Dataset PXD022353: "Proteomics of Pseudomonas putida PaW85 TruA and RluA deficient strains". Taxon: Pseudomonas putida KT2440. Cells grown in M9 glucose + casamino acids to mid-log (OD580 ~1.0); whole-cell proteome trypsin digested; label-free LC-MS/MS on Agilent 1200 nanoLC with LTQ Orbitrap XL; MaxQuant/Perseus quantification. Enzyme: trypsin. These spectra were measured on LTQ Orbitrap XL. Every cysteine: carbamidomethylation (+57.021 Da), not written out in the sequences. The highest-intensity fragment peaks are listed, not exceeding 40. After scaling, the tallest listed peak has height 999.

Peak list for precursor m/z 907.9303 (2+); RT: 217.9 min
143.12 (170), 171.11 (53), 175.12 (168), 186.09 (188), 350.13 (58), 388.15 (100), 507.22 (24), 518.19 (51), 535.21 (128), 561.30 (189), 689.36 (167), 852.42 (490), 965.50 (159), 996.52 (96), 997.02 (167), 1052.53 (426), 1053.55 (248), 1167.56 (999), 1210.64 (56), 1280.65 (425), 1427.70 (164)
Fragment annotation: y1 +R = 175.12 | y5 = 561.30 | y6 +Q = 689.36 | y7 +Y = 852.42 | y8 +L = 965.50 | y9 +S = 1052.53 | y10 +D = 1167.56 | y11 +I = 1280.65 | y12 +F = 1427.70 | b2 +AN = 186.09 | b4 +SD = 388.15 | b5 +F = 535.21 | b5-NH3 = 518.19 | a5 = 507.22 | internal SDF = 350.13
Suggested sequence: ANSDFIDSLYQSALDR
Assignment confidence: 99%
Next best: -
PTMs: none
Calculated mass: 1813.8483 Da
Mass error: -1.2 ppm
Matched intensity: 83%
Neutral mass: 1813.846 Da
Residues the ladder does not order: A1-N2, S3-D4, S12-D15